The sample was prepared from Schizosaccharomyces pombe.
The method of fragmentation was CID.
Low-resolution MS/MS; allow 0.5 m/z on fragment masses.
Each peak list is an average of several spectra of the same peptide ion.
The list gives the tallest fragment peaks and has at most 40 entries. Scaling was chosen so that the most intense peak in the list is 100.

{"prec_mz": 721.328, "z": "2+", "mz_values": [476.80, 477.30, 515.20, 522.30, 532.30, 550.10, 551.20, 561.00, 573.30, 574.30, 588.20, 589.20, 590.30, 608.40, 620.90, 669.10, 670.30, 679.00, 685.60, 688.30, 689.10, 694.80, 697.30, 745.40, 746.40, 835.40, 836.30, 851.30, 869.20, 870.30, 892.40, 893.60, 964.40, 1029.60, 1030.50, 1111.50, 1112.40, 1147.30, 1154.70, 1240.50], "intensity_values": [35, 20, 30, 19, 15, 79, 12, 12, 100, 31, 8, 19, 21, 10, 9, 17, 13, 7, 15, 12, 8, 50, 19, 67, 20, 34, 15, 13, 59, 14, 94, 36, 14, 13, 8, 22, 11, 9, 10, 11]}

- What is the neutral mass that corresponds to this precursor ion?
  1440.641 Da, obtained as 2 × (m/z − 1.00728).

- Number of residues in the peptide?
  Number of residues: 12.

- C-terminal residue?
  Arginine (R).

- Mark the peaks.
  573.30 y4, 892.40 y7, 550.10 b5, 745.40 y6, 869.20 b8, 893.60 y7 13C, 574.30 y4 13C, 515.20 y8++, 746.40 y6 13C, 697.30 b6, 870.30 b8 13C, 851.30 b8-H2O, 1029.60 y8, 688.30 y5, 551.20 b5 13C, 608.40 y10++, 1030.50 y8 13C, 679.00 b6-H2O

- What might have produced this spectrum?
    E(pyro)DGEHFGDWVIR, probability 99%